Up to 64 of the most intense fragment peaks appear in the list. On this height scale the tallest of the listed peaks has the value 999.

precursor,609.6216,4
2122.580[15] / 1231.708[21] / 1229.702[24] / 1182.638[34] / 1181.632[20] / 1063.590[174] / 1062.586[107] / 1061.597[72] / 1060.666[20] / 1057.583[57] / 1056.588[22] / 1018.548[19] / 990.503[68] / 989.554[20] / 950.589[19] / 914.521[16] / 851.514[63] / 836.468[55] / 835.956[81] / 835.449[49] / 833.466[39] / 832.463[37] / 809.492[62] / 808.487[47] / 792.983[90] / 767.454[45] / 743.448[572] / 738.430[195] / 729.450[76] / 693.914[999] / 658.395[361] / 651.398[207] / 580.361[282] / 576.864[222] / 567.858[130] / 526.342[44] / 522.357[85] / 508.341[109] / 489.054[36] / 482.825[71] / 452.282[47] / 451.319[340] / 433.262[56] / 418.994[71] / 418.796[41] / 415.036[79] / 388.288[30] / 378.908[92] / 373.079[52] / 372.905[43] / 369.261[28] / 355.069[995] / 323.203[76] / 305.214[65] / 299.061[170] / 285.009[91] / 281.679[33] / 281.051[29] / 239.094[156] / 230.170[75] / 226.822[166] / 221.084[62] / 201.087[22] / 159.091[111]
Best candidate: [TMTpro]-K[TMTpro]VQSTYAVVLSAEK[TMTpro]
Probability: 99%
Mods: a TMTpro tag on the N-terminus, a TMTpro tag on K1 and a TMTpro tag on K14
Molecular formula: C92[13C]21H190N20[15N]6O31
Theoretical neutral mass: 2434.4617 Da
Share of listed intensity explained: 50%
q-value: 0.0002
Precursor neutral mass: 2434.457 Da
Peak annotations:
451.319 → y1
580.361 → y2
651.398 → y3
738.430 → y4
851.514 → y5
950.589 → y6
369.261 → b1++
418.796 → b2++
482.825 → b3++
526.342 → b4++
576.864 → b5++
658.395 → b6++
693.914 → b7++
743.448 → b8++
792.983 → b9++
281.679 → y2-H2O++
567.858 → b5-H2O++
201.087 → internal AE
305.214 → tag ion

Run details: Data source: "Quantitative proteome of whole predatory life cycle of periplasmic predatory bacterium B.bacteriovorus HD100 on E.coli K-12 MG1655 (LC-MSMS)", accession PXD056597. Species: Bdellovibrio bacteriovorus HD100. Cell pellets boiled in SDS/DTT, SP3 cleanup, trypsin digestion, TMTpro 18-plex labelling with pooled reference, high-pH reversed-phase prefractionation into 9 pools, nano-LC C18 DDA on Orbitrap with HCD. Sample conditions: strain: HD100 and K-12 MG1655; material: cell pellet; genotype: wild type; medium: Ca/HEPES buffer. The digesting enzyme was trypsin. The experiment used Orbitrap Fusion Lumos as its mass spectrometer.